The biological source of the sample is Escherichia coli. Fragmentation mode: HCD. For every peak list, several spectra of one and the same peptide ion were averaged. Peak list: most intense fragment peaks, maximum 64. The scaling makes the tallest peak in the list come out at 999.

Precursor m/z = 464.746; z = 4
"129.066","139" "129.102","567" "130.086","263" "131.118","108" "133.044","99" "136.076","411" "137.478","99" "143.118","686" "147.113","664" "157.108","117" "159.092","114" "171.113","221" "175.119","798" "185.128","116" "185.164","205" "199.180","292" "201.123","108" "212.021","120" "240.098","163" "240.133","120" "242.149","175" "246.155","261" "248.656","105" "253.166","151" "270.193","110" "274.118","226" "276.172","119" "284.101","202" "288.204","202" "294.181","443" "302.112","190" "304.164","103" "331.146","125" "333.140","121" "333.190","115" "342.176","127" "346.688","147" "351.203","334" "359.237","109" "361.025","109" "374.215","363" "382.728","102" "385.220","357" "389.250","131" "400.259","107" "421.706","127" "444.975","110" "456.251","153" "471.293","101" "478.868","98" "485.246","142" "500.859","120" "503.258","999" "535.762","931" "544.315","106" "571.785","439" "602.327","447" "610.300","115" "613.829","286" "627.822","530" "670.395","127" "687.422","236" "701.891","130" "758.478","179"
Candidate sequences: {"LRN(deam)GERDIDALVEQAR": "99%"}
Formula: C76H130N26O28
Calculated mass: 1854.9548 Da
Intensity explained: 35%
Bonds covered: 9 of 15
Peak identities:
m/z 175.119: y1
m/z 246.155: y2
m/z 374.215: y3
m/z 503.258: y4
m/z 602.327: y5
m/z 270.193: b2
m/z 385.220: b3
m/z 421.706: b7++
m/z 535.762: b9++
m/z 627.822: b11++
m/z 157.108: y1-H2O
m/z 485.246: y4-H2O
m/z 253.166: b2-NH3